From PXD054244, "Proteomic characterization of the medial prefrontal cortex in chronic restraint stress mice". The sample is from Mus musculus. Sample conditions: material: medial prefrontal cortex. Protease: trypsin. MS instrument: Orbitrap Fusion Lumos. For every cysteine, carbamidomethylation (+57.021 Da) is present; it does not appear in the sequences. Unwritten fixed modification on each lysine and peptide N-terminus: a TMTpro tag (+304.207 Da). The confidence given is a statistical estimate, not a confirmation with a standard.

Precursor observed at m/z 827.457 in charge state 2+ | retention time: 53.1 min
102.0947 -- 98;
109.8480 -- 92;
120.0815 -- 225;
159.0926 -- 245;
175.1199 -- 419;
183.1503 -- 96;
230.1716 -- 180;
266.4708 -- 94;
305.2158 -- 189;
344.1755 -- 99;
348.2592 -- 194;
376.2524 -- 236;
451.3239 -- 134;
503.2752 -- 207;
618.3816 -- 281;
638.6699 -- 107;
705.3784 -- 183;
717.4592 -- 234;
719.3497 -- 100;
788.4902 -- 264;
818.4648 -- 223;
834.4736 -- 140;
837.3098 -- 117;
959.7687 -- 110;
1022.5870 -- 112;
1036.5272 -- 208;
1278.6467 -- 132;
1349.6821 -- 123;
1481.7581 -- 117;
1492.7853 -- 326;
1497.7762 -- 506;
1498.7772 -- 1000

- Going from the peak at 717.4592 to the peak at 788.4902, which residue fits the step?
  Peak-to-peak difference 71.0310; matches alanine (A), residue mass 71.0371.

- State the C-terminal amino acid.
  R = arginine.

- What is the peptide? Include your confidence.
  ALEVAFSEAAWR, 99%

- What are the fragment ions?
  120.08 -> imm F | 159.09 -> imm W | 175.12 -> y1 | 305.22 -> tag ion | 344.18 -> y2-NH3 | 348.26 -> a1 | 376.25 -> b1 | 503.28 -> y4 | 618.38 -> b3 | 717.46 -> b4 | 719.35 -> y6 | 788.49 -> b5 | 1022.59 -> b7 | 1036.53 -> y9 | 1278.65 -> y11

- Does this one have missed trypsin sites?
  Zero.

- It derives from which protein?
  Peroxisomal ATPase PEX1 (Pex1, Q5BL07), residues 644 to 655.

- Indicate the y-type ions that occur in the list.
  y1, y4, y6, y9 and y11.